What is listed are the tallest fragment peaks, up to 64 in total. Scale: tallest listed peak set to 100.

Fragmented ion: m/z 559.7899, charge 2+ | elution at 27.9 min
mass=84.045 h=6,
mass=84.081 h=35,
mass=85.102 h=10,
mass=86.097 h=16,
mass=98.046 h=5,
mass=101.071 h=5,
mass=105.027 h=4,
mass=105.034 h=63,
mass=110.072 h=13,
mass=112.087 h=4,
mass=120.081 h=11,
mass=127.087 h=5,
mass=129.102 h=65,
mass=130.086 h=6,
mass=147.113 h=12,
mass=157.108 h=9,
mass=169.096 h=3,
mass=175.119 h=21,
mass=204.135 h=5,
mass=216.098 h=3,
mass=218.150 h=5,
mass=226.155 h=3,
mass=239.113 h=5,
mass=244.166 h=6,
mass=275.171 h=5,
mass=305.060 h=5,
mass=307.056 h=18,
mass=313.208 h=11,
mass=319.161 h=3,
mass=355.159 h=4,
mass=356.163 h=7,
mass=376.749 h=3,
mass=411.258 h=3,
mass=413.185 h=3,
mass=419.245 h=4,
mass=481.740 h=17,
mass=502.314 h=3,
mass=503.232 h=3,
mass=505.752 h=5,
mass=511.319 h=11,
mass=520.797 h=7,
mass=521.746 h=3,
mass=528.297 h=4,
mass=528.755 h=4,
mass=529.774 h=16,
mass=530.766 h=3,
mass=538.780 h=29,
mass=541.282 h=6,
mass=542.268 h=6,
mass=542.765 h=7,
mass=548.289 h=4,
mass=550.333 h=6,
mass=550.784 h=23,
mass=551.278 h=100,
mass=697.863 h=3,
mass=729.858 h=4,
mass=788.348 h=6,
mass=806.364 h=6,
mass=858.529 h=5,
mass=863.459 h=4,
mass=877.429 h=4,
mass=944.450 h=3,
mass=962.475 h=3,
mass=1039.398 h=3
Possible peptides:
  RREEEMIR: 95%
Formula: C44H79N17O15S; Matched intensity: 34%; Observed mass: 1117.565 Da
Identified fragments:
Imm-E-H2O 84.045
Imm-L/I 86.097
Imm-R-NH3 112.087
y1-H2O 157.108
y1 175.119
b2 313.208
y3 419.245
y7++ 481.740
y4 548.289
parent-H2O++ 550.784
parent-NH3++ 551.278
y6-H2O 788.348
y6 806.364
b7 944.450
y7 962.475

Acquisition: The study's record names Homo sapiens and Mus musculus. For digestion, trypsin was used. Measured on Q Exactive.